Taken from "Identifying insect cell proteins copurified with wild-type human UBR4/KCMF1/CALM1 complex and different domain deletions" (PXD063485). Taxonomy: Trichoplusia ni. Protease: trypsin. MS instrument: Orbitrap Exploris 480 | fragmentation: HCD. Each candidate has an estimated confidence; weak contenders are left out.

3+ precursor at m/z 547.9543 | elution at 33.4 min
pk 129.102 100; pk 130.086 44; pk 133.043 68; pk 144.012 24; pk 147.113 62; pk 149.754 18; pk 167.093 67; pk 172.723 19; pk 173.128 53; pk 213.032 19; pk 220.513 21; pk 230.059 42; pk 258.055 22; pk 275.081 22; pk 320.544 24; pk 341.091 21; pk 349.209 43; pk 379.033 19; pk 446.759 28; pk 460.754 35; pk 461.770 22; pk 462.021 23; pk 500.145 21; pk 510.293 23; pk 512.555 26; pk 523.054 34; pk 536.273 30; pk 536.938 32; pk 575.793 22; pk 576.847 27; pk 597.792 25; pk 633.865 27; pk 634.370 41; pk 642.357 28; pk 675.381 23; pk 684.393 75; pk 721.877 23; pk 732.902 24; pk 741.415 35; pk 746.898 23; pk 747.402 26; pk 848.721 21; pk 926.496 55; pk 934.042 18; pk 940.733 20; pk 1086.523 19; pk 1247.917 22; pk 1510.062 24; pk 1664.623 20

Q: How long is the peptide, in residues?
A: Residue count: 13.

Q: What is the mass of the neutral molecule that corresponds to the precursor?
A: Mass (neutral) 1640.841 Da, computed as (m/z − 1.00728) × 3.

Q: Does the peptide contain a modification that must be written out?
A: Affirmative: carbamidomethylation on C1 and carbamidomethylation on H9.

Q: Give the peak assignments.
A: 129.10 -> y1-H2O | 684.39 -> y11 2+ | 133.04 -> a1 | 147.11 -> y1 | 130.09 -> y1-NH3 | 349.21 -> y3 | 634.37 -> y10 2+ iso1 | 741.42 -> y12 2+ | 642.36 -> y5 | 576.85 -> y9 2+ | 633.87 -> y10 2+ | 597.79 -> b9 2+ | 732.90 -> y12-NH3 2+ | 675.38 -> y11-H2O 2+ | 258.06 -> b2-NH3 | 275.08 -> b2

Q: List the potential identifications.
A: C(cam)NTNIRLQH(cam)VTTK
Match probability: 90%

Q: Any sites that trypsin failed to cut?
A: 1; cleavage was missed after R6.

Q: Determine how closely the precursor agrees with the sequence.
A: The mass error is -0.4 ppm, as the calculated m/z is 547.9545.

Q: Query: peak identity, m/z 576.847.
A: You are looking at y9 2+ at m/z 576.847, which corresponds to the last 9 residues (IRLQHVTTK), charge 2+.

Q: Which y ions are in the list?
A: y1, y3, y5, y9, y10, y11 and y12.